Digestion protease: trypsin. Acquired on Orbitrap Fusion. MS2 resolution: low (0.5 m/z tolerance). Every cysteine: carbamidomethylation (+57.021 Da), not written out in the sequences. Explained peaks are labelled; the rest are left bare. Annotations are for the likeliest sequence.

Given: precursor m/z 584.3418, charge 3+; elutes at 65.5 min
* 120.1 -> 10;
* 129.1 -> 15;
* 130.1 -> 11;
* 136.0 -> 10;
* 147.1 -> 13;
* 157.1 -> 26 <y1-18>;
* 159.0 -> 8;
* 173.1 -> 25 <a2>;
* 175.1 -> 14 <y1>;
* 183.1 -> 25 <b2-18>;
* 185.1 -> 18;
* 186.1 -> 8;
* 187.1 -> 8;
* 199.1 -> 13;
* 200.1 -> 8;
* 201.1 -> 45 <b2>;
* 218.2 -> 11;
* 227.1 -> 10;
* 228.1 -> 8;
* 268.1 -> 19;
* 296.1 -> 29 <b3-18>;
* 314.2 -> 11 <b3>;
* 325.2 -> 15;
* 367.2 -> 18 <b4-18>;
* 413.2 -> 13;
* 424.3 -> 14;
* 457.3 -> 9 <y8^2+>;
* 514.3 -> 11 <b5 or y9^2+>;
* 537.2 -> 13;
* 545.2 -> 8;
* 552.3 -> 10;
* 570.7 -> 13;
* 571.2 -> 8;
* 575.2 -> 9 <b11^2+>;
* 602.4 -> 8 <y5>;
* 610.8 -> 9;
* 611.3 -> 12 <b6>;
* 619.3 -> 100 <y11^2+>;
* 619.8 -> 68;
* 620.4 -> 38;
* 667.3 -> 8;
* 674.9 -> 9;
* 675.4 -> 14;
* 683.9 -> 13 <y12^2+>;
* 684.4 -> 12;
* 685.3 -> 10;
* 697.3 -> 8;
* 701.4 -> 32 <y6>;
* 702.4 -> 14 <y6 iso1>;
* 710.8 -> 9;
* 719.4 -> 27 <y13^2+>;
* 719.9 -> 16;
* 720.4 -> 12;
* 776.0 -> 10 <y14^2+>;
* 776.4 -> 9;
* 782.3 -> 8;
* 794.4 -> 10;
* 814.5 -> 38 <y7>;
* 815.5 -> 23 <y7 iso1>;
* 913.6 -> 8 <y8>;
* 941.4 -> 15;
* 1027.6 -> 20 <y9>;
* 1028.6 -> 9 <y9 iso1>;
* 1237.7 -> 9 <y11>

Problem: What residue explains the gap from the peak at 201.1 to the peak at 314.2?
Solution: Subtraction gives 113.1, which matches the residue mass of leucine or isoleucine (L/I) (113.1).

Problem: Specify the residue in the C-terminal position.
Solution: R, that is, arginine.

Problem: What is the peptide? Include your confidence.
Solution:
1. EAIAEPLNVIVEAVKR - confident, 99%

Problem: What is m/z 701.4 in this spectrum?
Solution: Peak at m/z 701.4, assigned y6: the last 6 residues (VEAVKR), charge 1+.